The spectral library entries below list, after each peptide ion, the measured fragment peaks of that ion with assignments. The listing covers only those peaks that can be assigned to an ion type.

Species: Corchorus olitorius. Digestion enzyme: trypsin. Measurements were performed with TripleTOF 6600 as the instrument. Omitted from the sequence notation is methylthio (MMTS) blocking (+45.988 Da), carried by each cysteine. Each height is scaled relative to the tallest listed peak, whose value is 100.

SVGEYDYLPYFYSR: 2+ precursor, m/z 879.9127
102.054 -> 5 Imm-E
112.086 -> 4 Imm-R-NH3
120.081 -> 11 Imm-F
136.073 -> 36 Imm-Y
159.073 -> 7 internal-GE-CO
159.113 -> 100 a2
175.116 -> 14 y1
187.070 -> 7 internal-GE
187.106 -> 18 b2
233.126 -> 14 internal-PY-CO
244.127 -> 13 b3
251.105 -> 6 internal-YS
261.121 -> 19 internal-PY
262.157 -> 4 y2
279.094 -> 14 internal-YD
311.135 -> 7 internal-YF
350.137 -> 6 internal-GEY
408.190 -> 21 y3-NH3
425.216 -> 5 y3
442.167 -> 5 internal-YDY
465.161 -> 4 internal-GEYD
571.258 -> 4 internal-PYFY
572.279 -> 5 y4
658.278 -> 3 internal-PYFYS
735.353 -> 5 y5
814.338 -> 3 b7
814.393 -> 3 y6-H2O
815.382 -> 7 y6-NH3
832.404 -> 87 y6
945.488 -> 10 y7
1108.530 -> 16 y8
1223.551 -> 6 y9
1386.650 -> 7 y10
1387.631 -> 3 y10 iso1
1572.664 -> 4 y12
Estimated confidence: fairly confident

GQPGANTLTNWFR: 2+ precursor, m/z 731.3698
120.079 -> 22 Imm-F
127.083 -> 15 internal-PG-CO
155.079 -> 71 internal-PG
158.091 -> 19 a2
169.060 -> 30 b2-NH3
175.116 -> 37 y1
186.081 -> 15 b2
226.118 -> 37 internal-QP
243.104 -> 15 internal-GAN
301.131 -> 11 internal-NW
323.137 -> 33 b4-NH3
340.159 -> 15 b4
441.200 -> 11 internal-PGANT
508.262 -> 25 y3
622.318 -> 31 y4
723.354 -> 78 y5
819.395 -> 15 y6-NH3
836.438 -> 33 y6
919.498 -> 11 y7-H2O
937.462 -> 29 y7
1034.519 -> 11 y8-NH3
1051.515 -> 45 y8
1122.568 -> 37 y9
1123.524 -> 7 b11-NH3
1162.557 -> 22 y10-NH3
1179.590 -> 82 y10
1259.635 -> 7 y11-NH3
1276.635 -> 100 y11
Estimated confidence: confident